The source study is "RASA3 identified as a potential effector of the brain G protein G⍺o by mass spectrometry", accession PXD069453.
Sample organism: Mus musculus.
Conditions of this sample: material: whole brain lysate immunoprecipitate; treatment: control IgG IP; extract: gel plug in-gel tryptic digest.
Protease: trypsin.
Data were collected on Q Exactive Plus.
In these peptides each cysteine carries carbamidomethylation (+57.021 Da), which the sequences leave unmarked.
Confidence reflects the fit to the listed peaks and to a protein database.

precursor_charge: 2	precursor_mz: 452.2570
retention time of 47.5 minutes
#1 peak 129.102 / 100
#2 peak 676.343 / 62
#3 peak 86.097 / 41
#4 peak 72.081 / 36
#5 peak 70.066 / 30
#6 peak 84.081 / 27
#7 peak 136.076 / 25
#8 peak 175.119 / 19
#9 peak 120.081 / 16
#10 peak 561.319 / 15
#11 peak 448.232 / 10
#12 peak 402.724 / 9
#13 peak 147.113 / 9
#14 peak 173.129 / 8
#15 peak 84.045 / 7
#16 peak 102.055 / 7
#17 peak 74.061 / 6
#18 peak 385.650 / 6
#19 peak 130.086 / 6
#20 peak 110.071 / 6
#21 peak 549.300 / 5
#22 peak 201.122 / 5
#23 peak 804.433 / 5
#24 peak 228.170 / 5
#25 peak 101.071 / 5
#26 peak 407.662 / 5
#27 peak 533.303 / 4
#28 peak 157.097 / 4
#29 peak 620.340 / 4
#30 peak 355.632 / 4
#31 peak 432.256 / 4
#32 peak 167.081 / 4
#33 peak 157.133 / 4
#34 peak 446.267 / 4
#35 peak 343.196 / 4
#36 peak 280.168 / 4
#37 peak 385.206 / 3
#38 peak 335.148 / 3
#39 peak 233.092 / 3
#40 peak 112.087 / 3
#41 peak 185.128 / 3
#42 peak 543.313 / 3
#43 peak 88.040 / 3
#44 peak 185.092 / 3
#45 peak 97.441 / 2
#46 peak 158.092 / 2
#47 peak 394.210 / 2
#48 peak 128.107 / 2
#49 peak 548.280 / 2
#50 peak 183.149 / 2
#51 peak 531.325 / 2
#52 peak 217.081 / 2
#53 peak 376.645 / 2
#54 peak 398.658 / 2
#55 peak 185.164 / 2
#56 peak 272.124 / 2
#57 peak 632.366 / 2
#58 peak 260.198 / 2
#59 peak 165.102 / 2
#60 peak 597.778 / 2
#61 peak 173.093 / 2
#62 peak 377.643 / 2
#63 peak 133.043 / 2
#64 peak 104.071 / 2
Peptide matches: {"VKDILCR": "almost certain"}
Chemical formula: C38H70N12O11S | Calculated monoisotopic mass: 902.5008 Da | Intensity explained: 43% | Backbone bonds with an ion: 6 of 6 | Protein match: Protein FAM98B (Fam98b, Q80VD1) | Protein positions: 178-184 | Species: Mus musculus | Residues the ladder does not order: none
Peak assignments:
72.081	immonium V
84.081	immonium K-NH3
86.097	immonium L/I
88.040	immonium D
112.087	immonium R-NH3
133.043	immonium C(cam)
158.092	y1-NH3
175.119	y1
228.170	b2
335.148	y2
343.196	b3
394.210	y6-NH3^2+
402.724	y6^2+
448.232	y3
561.319	y4
676.343	y5
804.433	y6